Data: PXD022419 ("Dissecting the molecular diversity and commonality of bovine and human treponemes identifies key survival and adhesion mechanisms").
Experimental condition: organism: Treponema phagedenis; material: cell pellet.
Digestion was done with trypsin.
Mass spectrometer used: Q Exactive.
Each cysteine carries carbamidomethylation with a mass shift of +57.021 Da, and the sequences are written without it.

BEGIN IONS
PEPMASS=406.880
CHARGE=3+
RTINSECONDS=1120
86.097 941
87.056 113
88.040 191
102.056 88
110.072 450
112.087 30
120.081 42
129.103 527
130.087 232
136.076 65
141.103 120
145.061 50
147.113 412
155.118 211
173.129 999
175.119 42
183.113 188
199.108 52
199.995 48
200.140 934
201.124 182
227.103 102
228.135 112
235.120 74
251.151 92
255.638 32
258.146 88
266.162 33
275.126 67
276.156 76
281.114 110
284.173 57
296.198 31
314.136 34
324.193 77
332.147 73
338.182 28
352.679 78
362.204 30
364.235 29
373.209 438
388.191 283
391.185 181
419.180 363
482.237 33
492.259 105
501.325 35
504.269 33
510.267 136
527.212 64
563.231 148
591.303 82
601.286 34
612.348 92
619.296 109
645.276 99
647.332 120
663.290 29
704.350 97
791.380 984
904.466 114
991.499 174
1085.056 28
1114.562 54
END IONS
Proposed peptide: NISLSGHHPEK
Certainty: secure
Modified residues: none; Monoisotopic mass: 1217.6153 Da; Cleavages seen: 9 of 10; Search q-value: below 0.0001; Source protein: TIGR03545 family protein (FUT82_16175, A0A0B7GY81); Location: 523-533; Neutral mass: 1217.618 Da
Fragment matches: 86.097 (immonium L/I), 87.056 (a1), 102.056 (immonium E), 110.072 (immonium H), 129.103 (y1-H2O), 130.087 (y1-NH3), 145.061 (int(SG)), 147.113 (y1), 173.129 (int(IS-CO)), 183.113 (int(IS-H2O)), 199.108 (int(PE-CO)), 200.140 (a2), 201.124 (int(IS)), 227.103 (int(PE)), 228.135 (b2), 235.120 (int(HP)), 255.638 (y4^2), 258.146 (y2-H2O), 275.126 (int(HH)), 276.156 (y2), 332.147 (int(GHH)), 352.679 (y6^2), 373.209 (y3), 419.180 (int(SGHH)), 492.259 (y4-H2O), 510.267 (y4), 647.332 (y5), 704.350 (y6), 791.380 (y7), 904.466 (y8), 991.499 (y9)